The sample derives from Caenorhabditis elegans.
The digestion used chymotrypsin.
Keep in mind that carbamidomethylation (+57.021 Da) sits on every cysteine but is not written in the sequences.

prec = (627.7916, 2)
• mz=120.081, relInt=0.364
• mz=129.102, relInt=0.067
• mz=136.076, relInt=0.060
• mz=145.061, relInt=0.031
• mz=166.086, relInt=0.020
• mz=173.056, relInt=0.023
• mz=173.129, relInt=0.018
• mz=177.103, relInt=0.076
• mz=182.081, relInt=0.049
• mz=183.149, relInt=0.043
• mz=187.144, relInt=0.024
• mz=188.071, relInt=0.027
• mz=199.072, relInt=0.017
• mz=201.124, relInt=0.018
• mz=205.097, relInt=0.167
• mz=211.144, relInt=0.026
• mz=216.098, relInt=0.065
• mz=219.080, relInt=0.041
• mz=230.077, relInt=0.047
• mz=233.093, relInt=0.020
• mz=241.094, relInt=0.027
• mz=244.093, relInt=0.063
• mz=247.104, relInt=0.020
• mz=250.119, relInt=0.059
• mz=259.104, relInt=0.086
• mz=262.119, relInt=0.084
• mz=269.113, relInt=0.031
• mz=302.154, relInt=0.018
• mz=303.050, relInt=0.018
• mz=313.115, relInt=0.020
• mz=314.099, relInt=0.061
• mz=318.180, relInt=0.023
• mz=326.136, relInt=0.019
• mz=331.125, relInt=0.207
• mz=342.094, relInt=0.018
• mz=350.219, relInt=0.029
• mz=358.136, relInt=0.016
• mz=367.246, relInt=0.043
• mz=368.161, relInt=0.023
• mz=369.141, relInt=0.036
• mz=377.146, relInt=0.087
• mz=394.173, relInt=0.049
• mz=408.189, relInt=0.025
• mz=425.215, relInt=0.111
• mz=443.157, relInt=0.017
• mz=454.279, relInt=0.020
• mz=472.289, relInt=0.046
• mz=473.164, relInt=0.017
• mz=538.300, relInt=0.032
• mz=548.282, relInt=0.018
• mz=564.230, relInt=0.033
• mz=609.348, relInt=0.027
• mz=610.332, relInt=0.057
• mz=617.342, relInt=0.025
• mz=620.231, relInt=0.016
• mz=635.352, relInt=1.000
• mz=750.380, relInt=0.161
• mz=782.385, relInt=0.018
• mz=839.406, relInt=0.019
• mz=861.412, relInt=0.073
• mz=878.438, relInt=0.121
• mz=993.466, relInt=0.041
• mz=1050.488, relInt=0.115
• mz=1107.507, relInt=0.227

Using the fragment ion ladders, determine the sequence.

Neutral mass 1253.569 Da (precursor m/z 627.7916, 2+).

The y ions, taken from the C-terminus, build up from water plus a proton (19.018):
y1 182.081: +163.063 = Y
y2 269.113: +87.032 = S
y3 425.215: +156.102 = R
y4 538.300: +113.085 = L/I
y5 635.352: +97.052 = P
y6 750.380: +115.028 = D
y7 878.438: +128.058 = Q
y8 993.466: +115.028 = D
y9 1050.488: +57.022 = G
y10 1107.507: +57.019 = G
End of the y ladder to MH+: 147.07 = F

b ladder as read from the N-terminus, with a proton (1.007) as the base:
b2 205.097: +204.090 = maybe F + G; order not shown
b3 262.119: +57.022 = G
b4 377.146: +115.027 = D
b6 620.231: +243.085 = maybe D + Q, or E + N, or G + W; order not shown

The peptide FGGDQDPIRSY is the match, with a theoretical mass of 1253.568 Da. Note that the steps do not separate L from I.

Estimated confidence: high, 99%
Peaks accounted for:
mz,ion
120.081,Imm-F
136.076,Imm-Y
145.061,internal GD-28
173.056,internal GD
177.103,a2
182.081,y1
183.149,internal PI-28
205.097,b2
211.144,internal PI
216.098,internal DQ-28
230.077,internal GGD
244.093,internal DQ
262.119,b3
269.113,y2
318.180,y5^2
358.136,internal GGDQ
367.246,internal PIR
377.146,b4
408.189,y3-17
425.215,y3
454.279,internal PIRS
538.300,y4
617.342,y5-18
620.231,b6
635.352,y5
750.380,y6
861.412,y7-17
878.438,y7
993.466,y8
1050.488,y9
1107.507,y10